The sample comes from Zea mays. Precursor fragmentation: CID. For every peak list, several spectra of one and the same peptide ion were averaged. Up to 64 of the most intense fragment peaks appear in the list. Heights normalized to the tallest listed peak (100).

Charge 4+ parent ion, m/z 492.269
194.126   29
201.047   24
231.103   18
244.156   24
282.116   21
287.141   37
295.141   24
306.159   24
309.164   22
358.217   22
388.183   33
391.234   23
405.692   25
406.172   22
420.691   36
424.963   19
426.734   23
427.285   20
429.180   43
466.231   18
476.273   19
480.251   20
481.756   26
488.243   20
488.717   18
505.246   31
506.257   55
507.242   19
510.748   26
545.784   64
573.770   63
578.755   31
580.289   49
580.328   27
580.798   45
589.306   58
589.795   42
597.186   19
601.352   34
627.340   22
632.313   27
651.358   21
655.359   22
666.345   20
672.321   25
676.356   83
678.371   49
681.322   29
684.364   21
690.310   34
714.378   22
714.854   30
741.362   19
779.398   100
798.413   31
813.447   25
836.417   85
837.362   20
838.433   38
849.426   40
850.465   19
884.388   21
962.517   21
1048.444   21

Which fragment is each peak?
244.16 = y2; 391.23 = y3; 506.26 = y4; 676.36 = y6; 282.12 = b3; 429.18 = b4; 655.36 = b6; 849.43 = b8; 962.52 = b9; 481.76 = b9^2; 545.78 = b10^2; 589.31 = b11^2; 488.24 = y4-18; 580.29 = b11-18^2; 580.80 = b11-17^2; 779.40 = b15-18^2; 466.23 = internal HLQS

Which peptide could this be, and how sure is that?
SHGFLLGHLQSLGLN[Deamidated]FPK, high

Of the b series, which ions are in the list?
b3, b4, b6, b8, b9, b10 and b11.

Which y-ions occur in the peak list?
y2, y3, y4 and y6.